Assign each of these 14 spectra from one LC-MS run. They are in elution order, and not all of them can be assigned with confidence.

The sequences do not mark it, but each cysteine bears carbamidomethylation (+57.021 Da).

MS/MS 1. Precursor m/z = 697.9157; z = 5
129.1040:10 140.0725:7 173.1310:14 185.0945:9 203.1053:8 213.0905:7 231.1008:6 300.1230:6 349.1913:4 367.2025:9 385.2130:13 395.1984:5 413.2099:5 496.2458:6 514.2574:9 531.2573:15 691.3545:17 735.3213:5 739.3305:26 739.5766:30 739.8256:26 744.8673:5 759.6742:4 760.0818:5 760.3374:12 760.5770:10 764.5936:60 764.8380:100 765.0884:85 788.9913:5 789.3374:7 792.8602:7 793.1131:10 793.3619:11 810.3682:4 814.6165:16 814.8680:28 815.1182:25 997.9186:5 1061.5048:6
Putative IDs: {"ETSITYNREDTCETCHGNGAKPGTDPVTCSK": "tentative, 60%"}
Assignments: 691.3545: y6+ | 1061.5048: y10+ | 531.2573: y10++ | 744.8673: y15++ | 759.6742: y21+++ | 231.1008: b2+ | 129.1040: y1-H2O+ | 213.0905: b2-H2O+ | 300.1230: b3-H2O+ | 413.2099: b4-H2O+ | 514.2574: b5-H2O+ | 203.1053: a2+

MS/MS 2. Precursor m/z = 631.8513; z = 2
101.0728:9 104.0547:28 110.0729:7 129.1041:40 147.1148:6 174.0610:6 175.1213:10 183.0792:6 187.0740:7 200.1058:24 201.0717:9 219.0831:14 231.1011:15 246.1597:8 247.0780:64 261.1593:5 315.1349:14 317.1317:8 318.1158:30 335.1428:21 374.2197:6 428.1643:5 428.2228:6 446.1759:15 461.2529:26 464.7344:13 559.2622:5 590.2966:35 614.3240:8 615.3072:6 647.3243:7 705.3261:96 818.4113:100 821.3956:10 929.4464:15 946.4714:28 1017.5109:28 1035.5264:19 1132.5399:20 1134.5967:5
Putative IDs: {"KVTISSPSMANK": "fairly confident, 90%"}
Matched intensity: 19%; Protein: ABC transporter ATP-binding protein (RAK27_06520, A0AAW9K4L2); Protein's organism: Carnobacterium maltaromaticum
Assignments: 147.1148: y1+ | 261.1593: y2+ | 647.3243: y6+ | 821.3956: y8+ | 1035.5264: y10+ | 1134.5967: y11+ | 129.1041: y1-H2O+ | 1017.5109: y10-H2O+ | 104.0547: imm(M)
Looks chimeric with: MDAQLDESQAR [z=2] - 175.1213: y1+ | 246.1597: y2+ | 247.0780: b2+ | 318.1158: b3+ | 374.2197: y3+ | 446.1759: b4+ | 461.2529: y4+ | 559.2622: b5+ | 590.2966: y5+ | 705.3261: y6+ | 818.4113: y7+ | 946.4714: y8+ | 1132.5399: y10+

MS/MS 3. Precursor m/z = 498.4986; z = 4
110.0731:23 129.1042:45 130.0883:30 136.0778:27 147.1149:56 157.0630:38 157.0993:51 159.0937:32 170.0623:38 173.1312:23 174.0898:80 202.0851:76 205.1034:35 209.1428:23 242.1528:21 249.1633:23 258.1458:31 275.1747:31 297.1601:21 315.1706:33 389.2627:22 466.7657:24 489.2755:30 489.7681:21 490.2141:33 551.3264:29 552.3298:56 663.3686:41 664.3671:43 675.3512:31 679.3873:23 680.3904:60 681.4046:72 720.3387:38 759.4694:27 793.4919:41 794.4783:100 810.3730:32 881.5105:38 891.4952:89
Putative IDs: {"TMDENKDALNALDEQKR": "tentative, 60%"}
Assignments: 675.3512: y5+ | 205.1034: a2+

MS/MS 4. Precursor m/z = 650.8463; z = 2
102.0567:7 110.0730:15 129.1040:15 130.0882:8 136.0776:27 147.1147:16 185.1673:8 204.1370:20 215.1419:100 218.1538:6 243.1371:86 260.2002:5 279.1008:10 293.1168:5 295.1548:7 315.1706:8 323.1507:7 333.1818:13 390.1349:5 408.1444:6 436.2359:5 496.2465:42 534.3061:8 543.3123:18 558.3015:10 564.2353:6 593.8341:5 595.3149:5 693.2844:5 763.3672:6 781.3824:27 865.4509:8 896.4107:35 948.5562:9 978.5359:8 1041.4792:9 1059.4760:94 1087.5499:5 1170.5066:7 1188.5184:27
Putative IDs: {"GGAHLENFSQIK": "fairly confident, 90%"}
Matched intensity: 17%; Protein: Heavy metal translocating P-type ATPase (RAK27_01785, A0AAW9K223); Protein's organism: Carnobacterium maltaromaticum
Assignments: 147.1147: y1+ | 260.2002: y2+ | 865.4509: y7+ | 978.5359: y8+ | 558.3015: y9++ | 323.1507: b4+ | 436.2359: b5+ | 1041.4792: b10+ | 129.1040: y1-H2O+ | 130.0882: y1-NH3+ | 295.1548: a4+ | 102.0567: imm(E) | 110.0730: imm(H)
Looks chimeric with: IEYDEGVYEGK [z=2] - 204.1370: y2+ | 243.1371: b2+ | 333.1818: y3+ | 496.2465: y4+ | 595.3149: y5+ | 781.3824: y7+ | 896.4107: y8+ | 1059.4760: y9+ | 1188.5184: y10+

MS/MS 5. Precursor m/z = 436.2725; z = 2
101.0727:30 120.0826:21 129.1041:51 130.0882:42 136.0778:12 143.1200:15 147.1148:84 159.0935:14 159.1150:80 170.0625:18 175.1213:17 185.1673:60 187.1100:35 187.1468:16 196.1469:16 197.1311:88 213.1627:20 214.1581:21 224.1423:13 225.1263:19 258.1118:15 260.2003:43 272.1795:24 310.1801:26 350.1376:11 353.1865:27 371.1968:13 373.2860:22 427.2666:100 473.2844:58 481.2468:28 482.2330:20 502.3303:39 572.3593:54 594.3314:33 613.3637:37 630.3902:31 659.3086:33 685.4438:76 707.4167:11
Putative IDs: {"QLQELLK": "confident, 99%"}
Matched intensity: 50%; Protein: PhoH-like protein (RAK27_04865, A0AAW9JN08); Protein's organism: Carnobacterium maltaromaticum
Assignments: 147.1148: y1+ | 260.2003: y2+ | 373.2860: y3+ | 502.3303: y4+ | 630.3902: y5+ | 129.1041: y1-H2O+ | 130.0882: y1-NH3+ | 613.3637: y5-NH3+ | 224.1423: b2-H2O+ | 225.1263: b2-NH3+ | 353.1865: b3-NH3+ | 481.2468: b4-H2O+ | 482.2330: b4-NH3+ | 594.3314: b5-H2O+ | 707.4167: b6-H2O+ | 101.0727: a1+ | 214.1581: a2+ | 427.2666: prec-H2O++ | 258.1118: internal-QE | 371.1968: internal-LQE

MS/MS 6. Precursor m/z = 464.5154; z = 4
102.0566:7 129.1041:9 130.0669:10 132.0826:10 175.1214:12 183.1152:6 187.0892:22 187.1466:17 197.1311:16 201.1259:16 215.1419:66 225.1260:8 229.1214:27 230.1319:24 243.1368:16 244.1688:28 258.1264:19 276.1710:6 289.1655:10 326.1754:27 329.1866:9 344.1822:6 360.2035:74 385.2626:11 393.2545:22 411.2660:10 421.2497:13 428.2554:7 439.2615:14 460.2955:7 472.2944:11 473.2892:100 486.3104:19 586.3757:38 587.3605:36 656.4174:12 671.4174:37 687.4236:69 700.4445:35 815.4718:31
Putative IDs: {"HIQEATFKPTIEALTR": "tentative, 60%"}
Assignments: 175.1214: y1+ | 276.1710: y2+ | 460.2955: y4+

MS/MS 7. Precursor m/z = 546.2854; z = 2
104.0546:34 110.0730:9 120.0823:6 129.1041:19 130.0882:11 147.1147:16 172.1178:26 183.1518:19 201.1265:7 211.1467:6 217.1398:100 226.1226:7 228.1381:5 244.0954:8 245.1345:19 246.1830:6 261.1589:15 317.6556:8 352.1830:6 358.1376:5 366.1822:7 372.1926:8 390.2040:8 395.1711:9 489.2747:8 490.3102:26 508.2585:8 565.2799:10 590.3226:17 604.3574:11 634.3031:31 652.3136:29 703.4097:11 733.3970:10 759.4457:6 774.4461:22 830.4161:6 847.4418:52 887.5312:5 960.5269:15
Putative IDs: {"MLNENPFVK": "fairly confident, 90%"}
Matched intensity: 55%; Protein: N-acetyldiaminopimelate deacetylase (RAK27_06825, A0AAW9JS69); Protein's organism: Carnobacterium maltaromaticum
Assignments: 147.1147: y1+ | 246.1830: y2+ | 490.3102: y4+ | 604.3574: y5+ | 733.3970: y6+ | 847.4418: y7+ | 960.5269: y8+ | 245.1345: b2+ | 129.1041: y1-H2O+ | 130.0882: y1-NH3+ | 830.4161: y7-NH3+ | 217.1398: a2+ | 228.1381: internal-LN | 244.0954: internal-NE | 358.1376: internal-NEN | 104.0546: imm(M) | 120.0823: imm(F)
Looks chimeric with: HGEALGSPIALTVENK [z=3] - 261.1589: y2+ | 390.2040: y3+ | 395.1711: b4+ | 489.2747: y4+ | 508.2585: b5+ | 565.2799: b6+ | 590.3226: y5+ | 652.3136: b7+ | 703.4097: y6+ | 774.4461: y7+ | 887.5312: y8+

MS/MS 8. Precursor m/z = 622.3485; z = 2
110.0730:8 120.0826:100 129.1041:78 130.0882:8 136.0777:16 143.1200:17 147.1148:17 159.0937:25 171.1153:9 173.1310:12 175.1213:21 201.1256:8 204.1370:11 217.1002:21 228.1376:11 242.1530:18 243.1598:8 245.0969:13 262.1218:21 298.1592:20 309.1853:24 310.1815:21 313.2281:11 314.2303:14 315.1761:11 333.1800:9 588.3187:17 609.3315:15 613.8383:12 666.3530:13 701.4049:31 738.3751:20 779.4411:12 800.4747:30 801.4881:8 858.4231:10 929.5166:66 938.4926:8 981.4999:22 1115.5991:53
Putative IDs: {"KWEVLNAIDR": "fairly confident, 90%"}
Matched intensity: 32%; Protein: TIGR01212 family radical SAM protein (RAK27_15315, A0AAW9K720); Protein's organism: Carnobacterium maltaromaticum
Assignments: 175.1213: y1+ | 588.3187: y5+ | 701.4049: y6+ | 800.4747: y7+ | 929.5166: y8+ | 1115.5991: y9+ | 298.1592: b2-NH3+ | 613.8383: prec-NH3++ | 159.0937: imm(W)
Looks chimeric with: FTHISTGGGASLEYLEGK [z=3] - 147.1148: y1+ | 204.1370: y2+ | 333.1800: y3+ | 609.3315: y5+ | 738.3751: y6+ | 858.4231: b9+ | 938.4926: y8+

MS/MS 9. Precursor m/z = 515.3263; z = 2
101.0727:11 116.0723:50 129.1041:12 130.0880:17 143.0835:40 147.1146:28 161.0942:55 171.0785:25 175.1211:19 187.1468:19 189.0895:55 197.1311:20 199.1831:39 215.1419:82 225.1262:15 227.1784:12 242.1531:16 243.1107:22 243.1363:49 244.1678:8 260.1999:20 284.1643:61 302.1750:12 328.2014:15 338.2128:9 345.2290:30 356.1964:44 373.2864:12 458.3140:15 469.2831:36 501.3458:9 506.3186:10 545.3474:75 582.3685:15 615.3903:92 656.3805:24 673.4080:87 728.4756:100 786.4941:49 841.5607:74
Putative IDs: {"STLINQIIK": "confident, 99%"}
Matched intensity: 64%
Assignments: 147.1146: y1+ | 260.1999: y2+ | 373.2864: y3+ | 501.3458: y4+ | 615.3903: y5+ | 728.4756: y6+ | 841.5607: y7+ | 189.0895: b2+ | 302.1750: b3+ | 129.1041: y1-H2O+ | 130.0880: y1-NH3+ | 171.0785: b2-H2O+ | 284.1643: b3-H2O+ | 161.0942: a2+ | 506.3186: prec-H2O++ | 187.1468: internal-TL-CO | 197.1311: internal-TL-H2O | 199.1831: internal-LI-CO | 215.1419: internal-TL | 227.1784: internal-LI | 242.1531: internal-QI | 243.1107: internal-NQ | 356.1964: internal-INQ | 469.2831: internal-LINQ | 101.0727: imm(Q)

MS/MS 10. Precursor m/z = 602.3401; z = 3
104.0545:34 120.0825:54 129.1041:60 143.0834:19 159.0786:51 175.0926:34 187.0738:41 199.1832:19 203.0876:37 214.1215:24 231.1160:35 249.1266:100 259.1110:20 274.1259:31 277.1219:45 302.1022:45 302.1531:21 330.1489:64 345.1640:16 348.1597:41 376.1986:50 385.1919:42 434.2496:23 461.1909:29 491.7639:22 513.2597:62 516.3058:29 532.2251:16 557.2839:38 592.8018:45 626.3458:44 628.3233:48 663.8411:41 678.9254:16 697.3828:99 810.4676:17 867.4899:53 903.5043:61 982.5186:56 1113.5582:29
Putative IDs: {"DADFVLIKPNAPYTLK": "fairly confident, 90%"}
Matched intensity: 22%; Protein: Allantoinase (allB, A0AAW9JXF0); Protein's organism: Carnobacterium maltaromaticum
Assignments: 903.5043: y8+ | 516.3058: y9++ | 678.9254: y12++ | 187.0738: b2+ | 302.1022: b3+ | 129.1041: y1-H2O+ | 159.0786: a2+ | 120.0825: imm(F)

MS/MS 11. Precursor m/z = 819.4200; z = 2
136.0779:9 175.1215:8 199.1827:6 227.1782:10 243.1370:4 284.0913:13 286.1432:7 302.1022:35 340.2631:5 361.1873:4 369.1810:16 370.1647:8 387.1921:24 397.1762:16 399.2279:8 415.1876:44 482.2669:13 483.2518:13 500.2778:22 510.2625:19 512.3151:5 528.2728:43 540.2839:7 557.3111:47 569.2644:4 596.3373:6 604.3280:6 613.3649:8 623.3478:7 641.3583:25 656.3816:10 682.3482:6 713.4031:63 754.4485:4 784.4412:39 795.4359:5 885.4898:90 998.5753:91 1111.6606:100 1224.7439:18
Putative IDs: {"EFSPEVAM(ox)LVDGVTK": "tentative, 60%", "DGPVIEMHDRNKAR": "doubtful, 10%"}
Assignments (first sequence): none made

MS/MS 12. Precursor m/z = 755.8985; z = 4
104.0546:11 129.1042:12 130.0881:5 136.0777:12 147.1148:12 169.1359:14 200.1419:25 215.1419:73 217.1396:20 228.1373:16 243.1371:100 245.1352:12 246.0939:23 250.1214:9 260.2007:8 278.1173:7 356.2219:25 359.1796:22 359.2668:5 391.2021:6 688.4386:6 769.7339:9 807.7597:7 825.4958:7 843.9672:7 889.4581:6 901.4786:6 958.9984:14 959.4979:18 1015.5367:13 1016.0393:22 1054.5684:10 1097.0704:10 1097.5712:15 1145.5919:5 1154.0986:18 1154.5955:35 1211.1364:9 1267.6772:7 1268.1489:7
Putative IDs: {"LELMNINYIDDYKELVNDHSIEVLK": "confident, 99%"}
Matched intensity: 92%; Protein: Cof-type HAD-IIB family hydrolase (RAK27_02875, A0AAW9JQ36); Protein's organism: Carnobacterium maltaromaticum
Assignments: 147.1148: y1+ | 260.2007: y2+ | 359.2668: y3+ | 688.4386: y6+ | 825.4958: y7+ | 1054.5684: y9+ | 843.9672: y14++ | 901.4786: y15++ | 958.9984: y16++ | 1015.5367: y17++ | 1097.0704: y18++ | 1154.0986: y19++ | 769.7339: y19+++ | 243.1371: b2+ | 356.2219: b3+ | 129.1042: y1-H2O+ | 130.0881: y1-NH3+ | 1145.5919: y19-NH3++ | 215.1419: a2+ | 200.1419: internal-NI-CO | 217.1396: internal-LM-CO | 228.1373: internal-NI | 245.1352: internal-LM | 246.0939: internal-MN | 250.1214: internal-NY-CO | 278.1173: internal-NY | 359.1796: internal-LMN | 391.2021: internal-INY | 104.0546: imm(M) | 136.0777: imm(Y) | 959.4979: y16++ iso1 | 1016.0393: y17++ iso1 | 1097.5712: y18++ iso1 | 1154.5955: y19++ iso1

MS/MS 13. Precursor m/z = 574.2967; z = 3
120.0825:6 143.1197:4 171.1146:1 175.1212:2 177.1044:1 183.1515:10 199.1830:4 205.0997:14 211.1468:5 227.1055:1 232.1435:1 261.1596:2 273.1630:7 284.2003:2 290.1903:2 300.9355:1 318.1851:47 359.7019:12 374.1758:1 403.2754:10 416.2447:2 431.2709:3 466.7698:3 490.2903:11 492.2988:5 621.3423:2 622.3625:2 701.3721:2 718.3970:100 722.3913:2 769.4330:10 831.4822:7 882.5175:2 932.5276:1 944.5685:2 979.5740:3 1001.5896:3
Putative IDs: {"QAIVESLMNHFFER": "tentative, 60%"}
Assignments: 175.1212: y1+ | 120.0825: imm(F)

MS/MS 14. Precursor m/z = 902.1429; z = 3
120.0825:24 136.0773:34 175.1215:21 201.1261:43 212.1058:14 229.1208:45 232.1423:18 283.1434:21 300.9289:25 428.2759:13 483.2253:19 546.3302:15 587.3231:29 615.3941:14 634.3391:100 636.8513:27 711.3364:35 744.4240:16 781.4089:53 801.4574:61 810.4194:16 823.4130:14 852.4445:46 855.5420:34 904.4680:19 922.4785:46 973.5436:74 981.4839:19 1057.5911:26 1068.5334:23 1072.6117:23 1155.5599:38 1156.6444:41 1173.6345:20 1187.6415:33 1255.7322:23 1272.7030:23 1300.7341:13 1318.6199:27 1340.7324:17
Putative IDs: {"EKGFDFVVPNAAELDVATGELDIVR": "fairly confident, 90%"}
Matched intensity: 32%; Protein: Ribosome hibernation promoting factor (raiA, A0AAW9K517); Protein's organism: Carnobacterium maltaromaticum
Assignments: 175.1215: y1+ | 615.3941: y5+ | 801.4574: y7+ | 973.5436: y9+ | 1072.6117: y10+ | 1187.6415: y11+ | 1300.7341: y12+ | 823.4130: b7+ | 922.4785: b8+ | 904.4680: b8-H2O+ | 283.1434: internal-PNA | 483.2253: internal-PNAAE | 120.0825: imm(F)

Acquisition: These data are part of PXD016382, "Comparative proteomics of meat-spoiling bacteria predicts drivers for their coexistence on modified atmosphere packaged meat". Conditions of this sample: material: bacterial cells; medium: meat simulation medium; time: exponential growth phase. Cleaved with trypsin. The peptide ions were fragmented by HCD; the mass spectrometer was Q Exactive HF-X.